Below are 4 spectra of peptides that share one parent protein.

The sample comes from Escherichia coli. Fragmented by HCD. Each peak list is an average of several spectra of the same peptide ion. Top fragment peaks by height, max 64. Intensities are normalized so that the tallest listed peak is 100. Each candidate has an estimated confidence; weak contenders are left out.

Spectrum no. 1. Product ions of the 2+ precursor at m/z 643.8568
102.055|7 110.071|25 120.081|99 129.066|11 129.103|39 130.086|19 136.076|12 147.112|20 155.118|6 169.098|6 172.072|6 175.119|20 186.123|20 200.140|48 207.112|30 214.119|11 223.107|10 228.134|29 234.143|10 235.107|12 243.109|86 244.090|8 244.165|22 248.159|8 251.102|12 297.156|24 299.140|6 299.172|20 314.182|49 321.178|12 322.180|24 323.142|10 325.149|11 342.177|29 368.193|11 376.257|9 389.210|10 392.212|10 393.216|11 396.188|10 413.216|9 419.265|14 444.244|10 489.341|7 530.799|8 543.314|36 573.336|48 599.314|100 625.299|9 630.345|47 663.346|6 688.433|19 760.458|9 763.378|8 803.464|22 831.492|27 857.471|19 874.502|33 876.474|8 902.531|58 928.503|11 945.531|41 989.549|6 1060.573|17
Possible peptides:
  AGNVAADGVIKT[Carbamyl]K, probability 0.99
Labelled peaks:
m/z 129.066: b2
m/z 129.103: y1-H2O
m/z 130.086: y1-NH3
m/z 147.112: y1
m/z 243.109: b3
m/z 244.090: internal ADG
m/z 314.182: a4
m/z 325.149: b4-NH3
m/z 342.177: b4
m/z 396.188: b5-NH3
m/z 413.216: b5
m/z 419.265: y3
m/z 688.433: y6
m/z 803.464: y7
m/z 857.471: y8-NH3
m/z 874.502: y8
m/z 928.503: y9-NH3
m/z 945.531: y9

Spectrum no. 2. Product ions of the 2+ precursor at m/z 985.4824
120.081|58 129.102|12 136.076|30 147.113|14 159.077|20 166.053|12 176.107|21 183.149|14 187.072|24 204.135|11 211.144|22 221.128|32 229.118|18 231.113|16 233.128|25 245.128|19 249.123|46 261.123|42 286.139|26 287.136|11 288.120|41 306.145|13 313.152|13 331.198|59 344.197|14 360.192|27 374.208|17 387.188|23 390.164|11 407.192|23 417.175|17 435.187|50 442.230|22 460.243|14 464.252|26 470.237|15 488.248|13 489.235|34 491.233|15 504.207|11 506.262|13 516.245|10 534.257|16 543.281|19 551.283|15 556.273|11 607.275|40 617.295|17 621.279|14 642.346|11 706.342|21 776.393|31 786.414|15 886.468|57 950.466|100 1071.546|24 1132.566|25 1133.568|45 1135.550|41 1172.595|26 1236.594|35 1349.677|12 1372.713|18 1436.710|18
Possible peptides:
  FTGEVSLTGQPFVME[Oxidation]PSK, probability 0.99
Labelled peaks:
m/z 120.081: imm(F)
m/z 129.102: y1-H2O
m/z 147.113: y1
m/z 221.128: a2
m/z 231.113: b2-H2O
m/z 249.123: b2
m/z 286.139: internal GEV
m/z 287.136: internal TGQ
m/z 288.120: internal TGE
m/z 306.145: b3
m/z 331.198: y3
m/z 344.197: internal PFV
m/z 387.188: internal TGEV
m/z 407.192: a4
m/z 417.175: b4-H2O
m/z 435.187: b4
m/z 506.262: a5
m/z 516.245: b5-H2O
m/z 534.257: b5
m/z 607.275: y5
m/z 706.342: y6
m/z 950.466: y8
m/z 1135.550: y10
m/z 1236.594: y11
m/z 1349.677: y12
m/z 1436.710: y13

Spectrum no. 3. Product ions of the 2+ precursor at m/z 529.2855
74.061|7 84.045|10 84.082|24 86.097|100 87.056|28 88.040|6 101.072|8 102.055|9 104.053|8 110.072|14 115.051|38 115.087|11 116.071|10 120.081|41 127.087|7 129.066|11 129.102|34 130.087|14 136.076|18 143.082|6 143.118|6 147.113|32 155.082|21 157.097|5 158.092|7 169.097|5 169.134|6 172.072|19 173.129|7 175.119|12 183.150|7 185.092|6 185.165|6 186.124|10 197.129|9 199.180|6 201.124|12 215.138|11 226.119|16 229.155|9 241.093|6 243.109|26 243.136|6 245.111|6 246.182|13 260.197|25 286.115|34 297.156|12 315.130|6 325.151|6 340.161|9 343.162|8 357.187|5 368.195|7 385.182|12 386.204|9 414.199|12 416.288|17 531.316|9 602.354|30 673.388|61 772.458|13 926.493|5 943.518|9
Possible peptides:
  [Carbamyl]-AGNVAADGVIK, probability 0.99
Labelled peaks:
m/z 84.082: imm(K-NH3)
m/z 86.097: imm(L/I)
m/z 87.056: a1
m/z 88.040: imm(D)
m/z 115.051: b1
m/z 115.087: internal AA-CO
m/z 129.102: y1-H2O
m/z 130.087: y1-NH3
m/z 143.082: internal AA
m/z 147.113: y1
m/z 157.097: internal GV
m/z 172.072: b2
m/z 260.197: y2
m/z 286.115: b3
m/z 315.130: internal AADG
m/z 343.162: internal ADGV
m/z 357.187: a4
m/z 385.182: b4
m/z 416.288: y4
m/z 531.316: y5
m/z 602.354: y6
m/z 673.388: y7
m/z 772.458: y8
m/z 926.493: y10-NH3
m/z 943.518: y10

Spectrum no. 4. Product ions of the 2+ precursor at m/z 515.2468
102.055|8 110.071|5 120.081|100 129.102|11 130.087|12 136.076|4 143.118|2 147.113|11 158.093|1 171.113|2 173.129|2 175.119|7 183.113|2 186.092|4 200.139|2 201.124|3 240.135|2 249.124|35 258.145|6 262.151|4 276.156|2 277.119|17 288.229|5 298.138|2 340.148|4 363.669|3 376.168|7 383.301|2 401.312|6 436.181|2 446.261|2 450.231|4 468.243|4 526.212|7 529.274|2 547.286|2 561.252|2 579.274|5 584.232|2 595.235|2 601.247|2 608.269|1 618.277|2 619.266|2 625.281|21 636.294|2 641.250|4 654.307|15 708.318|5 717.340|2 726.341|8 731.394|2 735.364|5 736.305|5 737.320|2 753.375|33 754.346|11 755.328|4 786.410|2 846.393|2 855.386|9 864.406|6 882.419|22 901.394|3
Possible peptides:
  FEVGEGIEK and a sodium ion in place of a proton (+21.982 Da), position not fixed by the fragments, probability 0.99
Labelled peaks:
m/z 102.055: imm(E)
m/z 120.081: imm(F)
m/z 129.102: y1-H2O
m/z 130.087: y1-NH3
m/z 143.118: internal GI-CO
m/z 147.113: y1
m/z 171.113: internal GI
m/z 249.124: a2
m/z 258.145: y2-H2O
m/z 276.156: y2
m/z 277.119: b2
m/z 446.261: y4
m/z 579.274: y5-H2O
m/z 584.232: b5
m/z 636.294: y6-H2O
m/z 641.250: b6
m/z 654.307: y6
m/z 726.341: a7
m/z 735.364: y7-H2O
m/z 753.375: y7
m/z 754.346: b7
m/z 864.406: y8-H2O
m/z 882.419: y8

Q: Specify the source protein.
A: Elongation factor Ts (tsf, P0A6P1).

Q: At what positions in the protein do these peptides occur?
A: AGNVAADGVIK (53-63), AGNVAADGVIKTK (53-65), FTGEVSLTGQPFVMEPSK (223-240), FEVGEGIEK (259-267).

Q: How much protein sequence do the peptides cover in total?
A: Covered: 40 of 283 residues = 14%.